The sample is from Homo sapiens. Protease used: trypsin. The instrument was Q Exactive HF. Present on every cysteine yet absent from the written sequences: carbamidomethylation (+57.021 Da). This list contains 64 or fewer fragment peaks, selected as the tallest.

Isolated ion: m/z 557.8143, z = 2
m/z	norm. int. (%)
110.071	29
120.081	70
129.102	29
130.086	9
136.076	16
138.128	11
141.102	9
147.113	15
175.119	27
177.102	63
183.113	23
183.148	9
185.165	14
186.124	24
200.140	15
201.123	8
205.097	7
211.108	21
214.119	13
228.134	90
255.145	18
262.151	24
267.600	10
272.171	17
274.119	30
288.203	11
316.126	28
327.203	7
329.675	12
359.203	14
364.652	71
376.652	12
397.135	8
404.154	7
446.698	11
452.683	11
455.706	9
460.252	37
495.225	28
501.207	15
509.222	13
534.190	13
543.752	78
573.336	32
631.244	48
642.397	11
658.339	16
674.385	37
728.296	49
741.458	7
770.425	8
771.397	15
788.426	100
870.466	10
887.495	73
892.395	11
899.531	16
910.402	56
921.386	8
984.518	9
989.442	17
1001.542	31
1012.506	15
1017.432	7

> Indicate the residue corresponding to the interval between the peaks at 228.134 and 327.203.
Difference 99.069, in line with valine (V) (residue mass 99.068).

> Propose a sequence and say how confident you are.
1. INVNTITSPR	almost certain

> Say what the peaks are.
175.12	y1
272.17	y2
359.20	y3
460.25	y4
573.34	y5
674.39	y6
788.43	y7
887.50	y8
1001.54	y9
228.13	b2
327.20	b3
255.15	y2-NH3
771.40	y7-NH3
870.47	y8-NH3
984.52	y9-NH3
211.11	b2-NH3
200.14	a2

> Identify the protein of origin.
A disintegrin and metalloproteinase with thrombospondin motifs 19 (ADAMTS19, Q8TE59), residues 1153 to 1162.

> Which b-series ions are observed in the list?
b2 and b3.